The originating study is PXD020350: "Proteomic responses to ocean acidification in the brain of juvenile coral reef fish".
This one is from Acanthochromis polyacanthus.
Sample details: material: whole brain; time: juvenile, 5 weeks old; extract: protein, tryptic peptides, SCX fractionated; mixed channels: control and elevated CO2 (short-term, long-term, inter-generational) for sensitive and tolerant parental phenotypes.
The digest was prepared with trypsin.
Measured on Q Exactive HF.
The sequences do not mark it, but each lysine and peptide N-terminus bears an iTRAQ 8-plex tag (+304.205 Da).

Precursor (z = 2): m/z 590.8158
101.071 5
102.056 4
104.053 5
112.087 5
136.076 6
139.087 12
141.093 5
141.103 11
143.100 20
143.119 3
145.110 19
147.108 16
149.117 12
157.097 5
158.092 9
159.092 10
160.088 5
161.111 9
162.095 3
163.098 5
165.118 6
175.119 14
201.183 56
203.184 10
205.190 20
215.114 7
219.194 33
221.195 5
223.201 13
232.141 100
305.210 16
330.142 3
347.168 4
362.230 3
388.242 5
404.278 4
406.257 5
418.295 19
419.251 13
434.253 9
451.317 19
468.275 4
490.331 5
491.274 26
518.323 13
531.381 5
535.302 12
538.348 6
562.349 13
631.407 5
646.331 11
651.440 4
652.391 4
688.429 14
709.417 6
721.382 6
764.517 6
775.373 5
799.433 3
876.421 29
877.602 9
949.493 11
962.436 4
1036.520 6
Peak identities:
  175.119 y1
  232.141 y2
  347.168 y3
  646.331 y5
  775.373 y6
  406.257 b1
  535.302 b2
  721.382 b3
  949.493 b5
  158.092 y1-NH3
  215.114 y2-NH3
  330.142 y3-NH3
  102.056 immonium E
  112.087 immonium R-NH3
  159.092 immonium W
  305.210 tag ion
Call: TEWLDGR, 99%
Mods: only the fixed ones; Precursor mass error: -1.7 ppm; Bond coverage: 6 of 6; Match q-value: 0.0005; Protein: Peptidyl-prolyl cis-trans isomerase (A0A3Q1GVX0); Location: 147-153; Organism: Acanthochromis polyacanthus; Precursor neutral mass: 1179.617 Da; Residues whose order the peaks leave open: none